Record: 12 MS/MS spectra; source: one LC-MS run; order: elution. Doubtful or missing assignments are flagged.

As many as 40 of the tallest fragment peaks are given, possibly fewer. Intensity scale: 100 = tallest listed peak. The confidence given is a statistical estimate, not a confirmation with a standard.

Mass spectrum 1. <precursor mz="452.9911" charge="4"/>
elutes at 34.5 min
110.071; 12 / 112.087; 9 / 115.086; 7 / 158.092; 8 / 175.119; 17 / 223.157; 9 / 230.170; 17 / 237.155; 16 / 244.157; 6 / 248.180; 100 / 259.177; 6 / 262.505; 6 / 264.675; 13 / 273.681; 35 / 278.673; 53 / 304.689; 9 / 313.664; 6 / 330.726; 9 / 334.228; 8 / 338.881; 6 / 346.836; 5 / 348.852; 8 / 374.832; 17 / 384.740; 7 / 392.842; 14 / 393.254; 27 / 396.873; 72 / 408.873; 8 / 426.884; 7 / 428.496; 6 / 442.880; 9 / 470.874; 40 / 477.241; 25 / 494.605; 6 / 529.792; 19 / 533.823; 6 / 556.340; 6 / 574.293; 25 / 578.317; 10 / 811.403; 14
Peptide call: (tmt)-ARSRTPPS(ph)APSQSR with an M+2 precursor
Reliability: 0.35
Could also be: (tmt)-ARSRT(ph)PPSAPSQSR with an M+2 precursor (0.20); (tmt)-ARS(ph)RTPPSAPSQSR with an M+2 precursor (0.05); other (0.40)
Peak assignments for the first candidate:
mz,ion
112.087,immonium R-NH3
158.092,y1-NH3
175.119,y1
230.170,whole tag
477.241,y4
574.293,y5
811.403,y8-H3PO4

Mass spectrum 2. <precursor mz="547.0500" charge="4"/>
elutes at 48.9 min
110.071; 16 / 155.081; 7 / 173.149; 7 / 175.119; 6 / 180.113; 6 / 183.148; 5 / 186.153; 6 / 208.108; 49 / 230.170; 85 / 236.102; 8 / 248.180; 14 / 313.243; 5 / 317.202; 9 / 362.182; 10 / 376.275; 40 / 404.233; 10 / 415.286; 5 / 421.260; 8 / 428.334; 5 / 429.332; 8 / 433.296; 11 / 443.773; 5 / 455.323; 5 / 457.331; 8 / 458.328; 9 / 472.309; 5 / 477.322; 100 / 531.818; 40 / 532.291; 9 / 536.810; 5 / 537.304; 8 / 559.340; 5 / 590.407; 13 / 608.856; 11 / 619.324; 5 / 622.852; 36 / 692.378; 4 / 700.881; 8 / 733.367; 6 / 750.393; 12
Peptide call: (tmt)-SSQSGGK(tmt)PGSS(ph)PITK(tmt)
Reliability: 0.85
Could also be: (tmt)-SSQSGGK(tmt)PGS(ph)SPITK(tmt) (0.15)
Chemical formula: C82[13C]12H161N21[15N]3O32P
Matched intensity: 58%
Bonds covered: 9 of 14
Protein's organism: Homo sapiens
Peak assignments for the first candidate:
mz,ion
155.081,internal-PG
230.170,whole tag
317.202,b1
376.275,y1
404.233,b2
415.286,internal-GK(tmt)
472.309,internal-GGK(tmt)
477.322,y2
532.291,b3
536.810,b7-H2O²⁺
537.304,b7-NH3²⁺
559.340,internal-SGGK(tmt)
590.407,y3
619.324,b4
622.852,b9²⁺
700.881,b11-H3PO4²⁺
733.367,b6

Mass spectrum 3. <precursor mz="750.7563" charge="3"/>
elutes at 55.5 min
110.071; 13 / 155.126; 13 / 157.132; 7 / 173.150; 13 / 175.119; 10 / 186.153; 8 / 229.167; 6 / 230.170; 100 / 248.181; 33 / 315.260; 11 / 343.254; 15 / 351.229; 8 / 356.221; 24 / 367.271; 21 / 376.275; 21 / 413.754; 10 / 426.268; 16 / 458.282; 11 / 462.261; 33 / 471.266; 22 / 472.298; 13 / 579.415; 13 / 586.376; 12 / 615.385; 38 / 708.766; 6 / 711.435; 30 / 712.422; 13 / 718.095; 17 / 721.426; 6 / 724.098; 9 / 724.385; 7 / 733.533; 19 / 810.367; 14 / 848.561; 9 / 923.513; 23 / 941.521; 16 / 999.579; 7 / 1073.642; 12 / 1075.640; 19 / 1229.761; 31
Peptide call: (tmt)-LERT(ph)PN(deam)GPNIDK(tmt)K(tmt)
Reliability: 0.90
Chemical formula: C87[13C]12H168N22[15N]3O31P
Matched intensity: 61%
Bonds covered: 7 of 12
Protein's organism: Homo sapiens
Peak assignments:
mz,ion
230.170,whole tag
315.260,a1
343.254,b1
356.221,b4-H3PO4²⁺
367.271,y2²⁺
376.275,y1
462.261,b6-H3PO4²⁺
472.298,b2
586.376,internal-IDK(tmt)
615.385,y7²⁺
711.435,b4-H3PO4
712.422,y9-H2O²⁺
718.095,p-H3PO4³⁺
721.426,y9²⁺
733.533,y2
848.561,y3
923.513,b6-H3PO4
1229.761,y7

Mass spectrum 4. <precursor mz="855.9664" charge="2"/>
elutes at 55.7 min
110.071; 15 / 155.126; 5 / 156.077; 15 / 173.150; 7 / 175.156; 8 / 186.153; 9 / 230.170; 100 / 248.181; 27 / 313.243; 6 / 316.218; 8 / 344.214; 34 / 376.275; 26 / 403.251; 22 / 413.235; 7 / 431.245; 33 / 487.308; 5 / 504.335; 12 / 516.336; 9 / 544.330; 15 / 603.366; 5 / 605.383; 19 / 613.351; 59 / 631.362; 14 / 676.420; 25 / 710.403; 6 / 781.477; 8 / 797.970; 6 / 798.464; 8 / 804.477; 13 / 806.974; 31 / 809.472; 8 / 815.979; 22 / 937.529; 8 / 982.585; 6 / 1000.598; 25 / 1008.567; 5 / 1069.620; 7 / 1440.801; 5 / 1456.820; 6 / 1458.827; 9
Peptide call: (tmt)-NSLS(ph)PVQATQK(tmt)
Reliability: 0.99
Chemical formula: C65[13C]8H126N17[15N]2O25P
Matched intensity: 73%
Bonds covered: 9 of 10
Protein's organism: Homo sapiens
Peak assignments:
mz,ion
230.170,whole tag
316.218,a1
344.214,b1
376.275,y1
403.251,a2
413.235,b2-H2O
431.245,b2
487.308,y2-NH3
504.335,y2
516.336,a3
544.330,b3
605.383,y3
613.351,b4-H3PO4
676.420,y4
710.403,b5-H3PO4
804.477,y5
806.974,p-H3PO4²⁺
809.472,b6-H3PO4
937.529,b7-H3PO4
982.585,y7-H2O
1000.598,y7
1008.567,b8-H3PO4
1069.620,y8-H3PO4

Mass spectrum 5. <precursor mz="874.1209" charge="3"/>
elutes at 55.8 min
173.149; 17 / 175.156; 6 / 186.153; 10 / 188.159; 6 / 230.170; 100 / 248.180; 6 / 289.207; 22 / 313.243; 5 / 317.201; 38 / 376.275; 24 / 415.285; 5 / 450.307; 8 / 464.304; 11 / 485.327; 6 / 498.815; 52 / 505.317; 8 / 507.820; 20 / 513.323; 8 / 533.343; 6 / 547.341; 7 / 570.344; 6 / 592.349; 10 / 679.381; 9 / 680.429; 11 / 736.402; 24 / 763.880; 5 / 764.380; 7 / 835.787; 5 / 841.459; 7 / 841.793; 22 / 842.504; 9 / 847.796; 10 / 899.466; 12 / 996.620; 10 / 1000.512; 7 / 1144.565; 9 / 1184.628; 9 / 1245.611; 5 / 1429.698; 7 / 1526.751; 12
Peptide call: (tmt)-SPVGK(tmt)S(ph)PPSTGSTYGSSQK(tmt) with an M+1 precursor
Reliability: 0.75
Could also be: other (0.25)
Peak assignments:
mz,ion
230.170,whole tag
289.207,a1
317.201,b1
376.275,y1
464.304,b5²⁺
485.327,a3
498.815,b6-H3PO4²⁺
513.323,b3
547.341,b7-H3PO4²⁺
570.344,b4
996.620,b6-H3PO4

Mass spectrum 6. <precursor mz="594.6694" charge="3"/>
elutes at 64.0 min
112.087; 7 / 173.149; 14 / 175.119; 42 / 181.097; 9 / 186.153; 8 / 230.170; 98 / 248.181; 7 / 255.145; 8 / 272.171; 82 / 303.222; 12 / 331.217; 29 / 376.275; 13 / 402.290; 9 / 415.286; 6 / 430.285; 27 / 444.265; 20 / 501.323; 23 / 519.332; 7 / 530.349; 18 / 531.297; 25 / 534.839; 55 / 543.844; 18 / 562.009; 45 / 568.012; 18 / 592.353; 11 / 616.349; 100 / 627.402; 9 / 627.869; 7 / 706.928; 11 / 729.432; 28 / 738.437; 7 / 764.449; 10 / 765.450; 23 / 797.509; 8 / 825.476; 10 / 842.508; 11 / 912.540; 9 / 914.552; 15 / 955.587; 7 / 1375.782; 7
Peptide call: (tmt)-TVANLLS(ph)GK(tmt)SPR with an M+1 precursor
Reliability: 0.90
Chemical formula: C69[13C]8H136N19[15N]2O24P
Matched intensity: 47%
Bonds covered: 5 of 11
Peak assignments:
mz,ion
112.087,immonium R-NH3
175.119,y1
230.170,whole tag
255.145,y2-NH3
272.171,y2
303.222,a1
331.217,b1
402.290,a2
430.285,b2
501.323,b3
534.839,y8-H3PO4²⁺
842.508,y6-H3PO4
955.587,y7-H3PO4

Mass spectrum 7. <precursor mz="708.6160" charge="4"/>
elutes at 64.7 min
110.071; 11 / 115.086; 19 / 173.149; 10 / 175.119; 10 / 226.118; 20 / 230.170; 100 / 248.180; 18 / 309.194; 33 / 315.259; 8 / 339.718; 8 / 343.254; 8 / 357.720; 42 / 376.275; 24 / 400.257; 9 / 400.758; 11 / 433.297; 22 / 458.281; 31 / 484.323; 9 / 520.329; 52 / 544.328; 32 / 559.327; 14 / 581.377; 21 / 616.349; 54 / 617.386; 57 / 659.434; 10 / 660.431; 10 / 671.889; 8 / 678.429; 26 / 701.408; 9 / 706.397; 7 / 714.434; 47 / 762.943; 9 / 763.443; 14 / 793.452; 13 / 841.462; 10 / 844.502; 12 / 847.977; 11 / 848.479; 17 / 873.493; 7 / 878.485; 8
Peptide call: (tmt)-LDTGPQS(ph)LSGK(tmt)ST(ph)PQPPSGK(tmt) with an M+2 precursor
Reliability: 0.40
Could also be: (tmt)-LDTGPQSLS(ph)GK(tmt)ST(ph)PQPPSGK(tmt) with an M+2 precursor (0.35); (tmt)-LDTGPQS(ph)LSGK(tmt)S(ph)TPQPPSGK(tmt) with an M+2 precursor (0.10); (tmt)-LDTGPQSLS(ph)GK(tmt)S(ph)TPQPPSGK(tmt) with an M+2 precursor (0.05)
Protein's organism: Homo sapiens
Peak assignments for the first candidate:
mz,ion
226.118,internal-PQ
230.170,whole tag
309.194,y4²⁺
315.259,a1
343.254,b1
357.720,y5²⁺
376.275,y1
433.297,y2
458.281,b2
520.329,y3
559.327,b3
616.349,b4
617.386,y4
714.434,y5
762.943,b11-H3PO4²⁺
763.443,b11-H3PO4²⁺ M+1
841.462,b6

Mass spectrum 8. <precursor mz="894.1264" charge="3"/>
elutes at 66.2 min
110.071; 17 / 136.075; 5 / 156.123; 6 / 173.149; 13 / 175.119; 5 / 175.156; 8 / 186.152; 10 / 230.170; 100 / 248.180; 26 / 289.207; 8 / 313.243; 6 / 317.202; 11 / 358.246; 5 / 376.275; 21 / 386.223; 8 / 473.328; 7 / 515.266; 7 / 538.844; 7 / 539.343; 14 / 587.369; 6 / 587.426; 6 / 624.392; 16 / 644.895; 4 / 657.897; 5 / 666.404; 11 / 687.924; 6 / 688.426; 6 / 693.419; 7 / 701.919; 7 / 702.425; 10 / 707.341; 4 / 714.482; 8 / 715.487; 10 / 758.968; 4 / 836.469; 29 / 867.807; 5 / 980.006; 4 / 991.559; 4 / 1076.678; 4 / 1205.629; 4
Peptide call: (tmt)-SSQS(ph)SVTVEN(deam)ASK(tmt)PDFTK(tmt)
Reliability: 0.30
Could also be: (tmt)-SSQ(deam)S(ph)SVTVENASK(tmt)PDFTK(tmt) (0.20); (tmt)-SS(ph)QSSVTVENASK(tmt)PDFTK(tmt) with an M+1 precursor (0.10); (tmt)-SSQS(ph)SVTVENASK(tmt)PDFTK(tmt) with an M+1 precursor (0.05); other (0.35)
Peak assignments for the first candidate:
mz,ion
230.170,whole tag
289.207,a1
317.202,b1
376.275,y1
386.223,b2-H2O
515.266,b3-NH3
624.392,y3
836.469,y5
980.006,b15-H3PO4²⁺

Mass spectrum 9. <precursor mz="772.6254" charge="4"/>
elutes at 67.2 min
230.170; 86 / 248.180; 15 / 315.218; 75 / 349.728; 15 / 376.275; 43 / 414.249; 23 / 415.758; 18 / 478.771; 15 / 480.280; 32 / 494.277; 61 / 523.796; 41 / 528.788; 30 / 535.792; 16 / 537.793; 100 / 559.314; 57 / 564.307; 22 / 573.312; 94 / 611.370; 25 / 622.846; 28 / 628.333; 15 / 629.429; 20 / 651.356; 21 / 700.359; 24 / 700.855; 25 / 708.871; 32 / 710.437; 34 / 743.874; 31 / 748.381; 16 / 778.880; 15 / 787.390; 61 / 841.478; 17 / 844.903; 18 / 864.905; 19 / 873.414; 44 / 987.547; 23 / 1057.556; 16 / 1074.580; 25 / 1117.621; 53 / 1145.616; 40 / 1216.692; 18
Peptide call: (tmt)-LREVMESAVGNSSGSGQNEES(ph)PRK(tmt) with an M+1 precursor
Reliability: 0.98
Chemical formula: C117[13C]8H211N36[15N]2O48PS
Matched intensity: 76%
Bonds covered: 7 of 23
Protein's organism: Homo sapiens
Peak assignments:
mz,ion
230.170,whole tag
315.218,y3²⁺
349.728,y4-H3PO4²⁺
376.275,y1
414.249,y5-H3PO4²⁺
478.771,y6-H3PO4²⁺
494.277,b6²⁺
528.788,b7-H2O²⁺
535.792,y7-H3PO4²⁺
537.793,b7²⁺
564.307,b8-H2O²⁺
573.312,b8²⁺
611.370,b3-NH3
622.846,b9²⁺
628.333,y9-H3PO4²⁺
629.429,y3
651.356,b10²⁺
700.359,y11-H3PO4²⁺
700.855,y11-H3PO4²⁺ M+1
710.437,b4-NH3
743.874,y12-H3PO4²⁺
787.390,y13-H3PO4²⁺
841.478,b5-NH3
987.547,b6
1057.556,b7-NH3
1074.580,b7
1117.621,a8
1145.616,b8

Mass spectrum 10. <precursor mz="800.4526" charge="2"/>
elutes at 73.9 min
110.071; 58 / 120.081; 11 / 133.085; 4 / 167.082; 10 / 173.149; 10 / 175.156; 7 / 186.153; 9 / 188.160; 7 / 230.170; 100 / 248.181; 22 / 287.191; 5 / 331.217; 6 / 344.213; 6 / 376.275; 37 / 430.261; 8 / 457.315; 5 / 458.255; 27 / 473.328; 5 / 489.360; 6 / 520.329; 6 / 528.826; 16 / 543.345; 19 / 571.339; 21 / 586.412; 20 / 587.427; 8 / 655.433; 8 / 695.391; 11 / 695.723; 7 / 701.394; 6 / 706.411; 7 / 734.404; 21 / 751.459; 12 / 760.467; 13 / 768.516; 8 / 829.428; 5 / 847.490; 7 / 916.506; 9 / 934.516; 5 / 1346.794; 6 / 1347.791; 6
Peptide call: (tmt)-GGNIYIS(ph)PLK(tmt)
Reliability: 0.99
Chemical formula: C65[13C]8H121N14[15N]2O21P
Matched intensity: 57%
Bonds covered: 9 of 9
Protein's organism: Homo sapiens
Peak assignments:
mz,ion
230.170,whole tag
287.191,b1
344.213,b2
376.275,y1
430.261,a3
458.255,b3
489.360,y2
543.345,a4
571.339,b4
586.412,y3
655.433,y4-H3PO4
706.411,a5
734.404,b5
751.459,p-H3PO4²⁺
768.516,y5-H3PO4
847.490,b6
916.506,b7-H3PO4

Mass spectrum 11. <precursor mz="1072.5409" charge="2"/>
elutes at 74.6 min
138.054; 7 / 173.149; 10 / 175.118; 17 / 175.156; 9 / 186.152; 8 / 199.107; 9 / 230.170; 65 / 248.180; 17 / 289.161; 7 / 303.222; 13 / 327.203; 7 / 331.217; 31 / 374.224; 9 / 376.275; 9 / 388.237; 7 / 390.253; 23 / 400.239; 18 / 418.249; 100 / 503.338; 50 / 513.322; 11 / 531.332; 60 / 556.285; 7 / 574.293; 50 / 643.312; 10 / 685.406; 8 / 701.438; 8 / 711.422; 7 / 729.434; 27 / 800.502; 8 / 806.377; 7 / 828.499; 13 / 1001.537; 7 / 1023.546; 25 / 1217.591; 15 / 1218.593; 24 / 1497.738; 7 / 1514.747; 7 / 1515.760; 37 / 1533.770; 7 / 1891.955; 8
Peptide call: (tmt)-TSLPTVGPSGLYS(ph)PSTNR with an M+1 precursor
Reliability: 0.95
Chemical formula: C87[13C]4H149N23[15N]O33P
Matched intensity: 81%
Bonds covered: 8 of 17
Protein's organism: Homo sapiens
Peak assignments:
mz,ion
175.118,y1
199.107,internal-PT
230.170,whole tag
289.161,y2
303.222,a1
331.217,b1
390.253,a2
400.239,b2-H2O
418.249,b2
503.338,a3
513.322,b3-H2O
531.332,b3
556.285,y5-H2O
574.293,y5
643.312,y6-H3PO4
701.438,a5
711.422,b5-H2O
729.434,b5
800.502,a6
806.377,y7-H3PO4
828.499,b6
1217.591,y12-H3PO4
1218.593,y12-H3PO4 M+1
1514.747,y15-H3PO4
1515.760,y15-H3PO4 M+1

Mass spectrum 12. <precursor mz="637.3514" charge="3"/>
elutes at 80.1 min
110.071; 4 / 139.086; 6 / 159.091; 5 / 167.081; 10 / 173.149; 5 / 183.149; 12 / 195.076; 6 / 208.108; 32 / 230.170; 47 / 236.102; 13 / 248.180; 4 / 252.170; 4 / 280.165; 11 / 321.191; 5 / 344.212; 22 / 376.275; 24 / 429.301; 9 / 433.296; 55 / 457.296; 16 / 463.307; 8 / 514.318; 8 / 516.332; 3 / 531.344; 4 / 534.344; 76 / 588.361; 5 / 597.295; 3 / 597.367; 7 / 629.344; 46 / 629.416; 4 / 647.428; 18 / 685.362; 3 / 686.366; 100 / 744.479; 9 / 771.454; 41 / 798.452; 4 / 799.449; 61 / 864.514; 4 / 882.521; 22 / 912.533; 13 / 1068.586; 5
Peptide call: (tmt)-NIGN(deam)GIIS(ph)SPLTGK(tmt)
Reliability: 0.90
Chemical formula: C75[13C]8H143N18[15N]2O28P
Matched intensity: 76%
Bonds covered: 12 of 13
Protein's organism: Homo sapiens
Peak assignments:
mz,ion
230.170,whole tag
344.212,b1
376.275,y1
429.301,a2
433.296,y2
457.296,b2
514.318,b3
516.332,y3-H2O
534.344,y3
629.344,b4
629.416,y4-H2O
647.428,y4
686.366,b5
744.479,y5
771.454,a6
799.449,b6
912.533,b7
1068.586,b9-H3PO4

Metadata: This sample is of Homo sapiens origin. Sample details: strain: HuCCT1; material: biliary tract cancer cells; extract: IMAC phosphopeptide enrichment. The protease used was trypsin. Instrument | Q Exactive.